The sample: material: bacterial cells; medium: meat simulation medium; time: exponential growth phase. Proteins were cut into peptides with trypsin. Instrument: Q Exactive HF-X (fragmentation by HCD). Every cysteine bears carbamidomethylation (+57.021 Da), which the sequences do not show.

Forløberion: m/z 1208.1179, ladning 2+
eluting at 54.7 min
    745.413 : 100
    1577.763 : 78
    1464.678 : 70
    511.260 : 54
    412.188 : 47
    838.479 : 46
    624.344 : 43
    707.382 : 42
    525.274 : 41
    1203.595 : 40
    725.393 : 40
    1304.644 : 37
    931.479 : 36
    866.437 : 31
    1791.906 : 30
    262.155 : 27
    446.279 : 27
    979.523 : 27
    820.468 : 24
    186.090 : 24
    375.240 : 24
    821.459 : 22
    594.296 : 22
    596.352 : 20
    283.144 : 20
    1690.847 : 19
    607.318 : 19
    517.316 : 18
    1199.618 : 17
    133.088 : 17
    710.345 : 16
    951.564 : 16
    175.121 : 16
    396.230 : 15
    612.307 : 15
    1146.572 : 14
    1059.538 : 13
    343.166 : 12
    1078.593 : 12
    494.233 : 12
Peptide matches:
1. LPANEVTILCTGSQGEPMAALSR (confidence 0.99)
Modified residues: only the fixed ones
Chemical formula: C101H171N29O35S2
Precursor mass error: +11.5 ppm
Cleavages seen: 17 of 22
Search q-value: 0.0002
Species: Carnobacterium divergens
Observed mass: 2414.221 Da
Order not fixed by the main ion series: L1-N4, G15-E16, P17-M18
Peak annotations: y7 (745.413); y15 (1577.763); y14 (1464.678); internal PANEV (511.260); internal PANE (412.188); b8 (838.479); b6 (624.344); b7-H2O (707.382); b5 (525.274); y12 (1203.595); b7 (725.393); y13 (1304.644); y9 (931.479); y17 (1791.906); y2 (262.155); y4 (446.279); b8-H2O (820.468); internal AN (186.090); y3 (375.240); b8-NH3 (821.459); a6 (596.352); internal PAN (283.144); y16 (1690.847); b6-NH3 (607.318); y5 (517.316); precursor-NH3²⁺ (1199.618); b9 (951.564); y1 (175.121); b4 (396.230); internal PANEVT (612.307); y11 (1146.572); y10 (1059.538); internal NEV (343.166)